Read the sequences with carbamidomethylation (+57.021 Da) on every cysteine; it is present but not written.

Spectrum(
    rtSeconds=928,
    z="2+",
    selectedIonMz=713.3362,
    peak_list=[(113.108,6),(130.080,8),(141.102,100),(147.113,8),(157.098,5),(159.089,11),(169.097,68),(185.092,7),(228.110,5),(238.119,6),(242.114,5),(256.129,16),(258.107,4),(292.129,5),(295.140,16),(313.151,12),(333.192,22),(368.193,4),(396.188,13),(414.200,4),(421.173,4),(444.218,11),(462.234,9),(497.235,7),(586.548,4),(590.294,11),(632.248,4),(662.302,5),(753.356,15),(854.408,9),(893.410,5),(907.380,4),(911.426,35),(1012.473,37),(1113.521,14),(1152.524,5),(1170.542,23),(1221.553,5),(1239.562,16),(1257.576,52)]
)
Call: [+26.0157]-AASGTTGTYQEWK (0.85)
Mods: an acetaldehyde adduct on the N-terminus
Calculated mass: 1424.6572 Da
Intensity explained: 86%
Bond coverage: 11 of 12
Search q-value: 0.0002
Protein: Apolipoprotein B-100 (APOB, P04114)
Organism: Homo sapiens
Order not shown by the fragments: A1-A2
Peak identities: y1 = 147.113 | y2 = 333.192 | y3 = 462.234 | y4 = 590.294 | y5 = 753.356 | y6 = 854.408 | y7 = 911.426 | y8 = 1012.473 | y9 = 1113.521 | y10 = 1170.542 | y11 = 1257.576 | b2 = 169.097 | b3 = 256.129 | b4 = 313.151 | b5 = 414.200 | y7-H2O = 893.410 | y10-H2O = 1152.524 | y11-H2O = 1239.562 | b3-H2O = 238.119 | b4-H2O = 295.140 | b5-H2O = 396.188 | b6-H2O = 497.235 | a2 = 141.102 | internal-QE = 258.107 | internal-YQ = 292.129 | internal-YQE = 421.173

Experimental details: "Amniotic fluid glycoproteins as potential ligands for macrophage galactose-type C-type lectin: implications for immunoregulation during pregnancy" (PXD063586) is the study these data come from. The sample analysed here came from Homo sapiens. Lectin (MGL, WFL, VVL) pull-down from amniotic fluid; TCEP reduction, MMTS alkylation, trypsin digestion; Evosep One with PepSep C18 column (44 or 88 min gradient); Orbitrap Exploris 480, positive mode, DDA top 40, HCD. Experimental condition: material: amniotic fluid. The peptides come from proteins digested with trypsin. The data come from Orbitrap Exploris 480.